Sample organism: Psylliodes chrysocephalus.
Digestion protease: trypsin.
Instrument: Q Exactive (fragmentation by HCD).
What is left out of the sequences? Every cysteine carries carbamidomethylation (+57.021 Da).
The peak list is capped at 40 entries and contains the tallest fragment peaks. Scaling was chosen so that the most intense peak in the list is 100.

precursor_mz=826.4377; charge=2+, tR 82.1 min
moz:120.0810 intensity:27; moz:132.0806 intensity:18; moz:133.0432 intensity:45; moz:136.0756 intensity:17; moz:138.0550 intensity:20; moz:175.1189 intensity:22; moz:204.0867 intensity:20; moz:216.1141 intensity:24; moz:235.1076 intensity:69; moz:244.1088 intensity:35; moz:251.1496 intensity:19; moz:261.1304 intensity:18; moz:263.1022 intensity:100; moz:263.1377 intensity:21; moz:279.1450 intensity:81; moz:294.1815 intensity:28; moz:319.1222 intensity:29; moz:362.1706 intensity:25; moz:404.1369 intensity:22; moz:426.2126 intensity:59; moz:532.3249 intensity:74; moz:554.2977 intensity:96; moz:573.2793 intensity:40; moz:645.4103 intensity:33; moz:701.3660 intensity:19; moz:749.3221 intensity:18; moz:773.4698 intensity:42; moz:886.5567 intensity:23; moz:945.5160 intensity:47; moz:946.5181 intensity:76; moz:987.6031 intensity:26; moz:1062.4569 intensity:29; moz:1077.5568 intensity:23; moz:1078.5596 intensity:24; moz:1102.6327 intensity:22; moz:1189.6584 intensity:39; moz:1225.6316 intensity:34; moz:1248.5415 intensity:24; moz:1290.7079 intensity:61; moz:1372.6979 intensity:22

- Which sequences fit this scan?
    DFVTSDTIQLPLFR	confident, 99%

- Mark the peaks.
  175.12 [y1], 532.32 [y4], 645.41 [y5], 773.47 [y6], 886.56 [y7], 987.60 [y8], 1102.63 [y9], 1189.66 [y10], 1290.71 [y11], 263.10 [b2], 362.17 [b3], 235.11 [a2], 120.08 [immonium F]

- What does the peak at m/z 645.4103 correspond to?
  That peak, m/z 645.4103, is y5: the last 5 residues (LPLFR), charge 1+.

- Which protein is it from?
  Uncharacterized protein (PSYICH_LOCUS11295, A0A9P0GIV8), residues 183 to 196.

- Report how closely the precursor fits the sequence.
  Compared with the calculated m/z (826.4381), the error amounts to -0.5 ppm.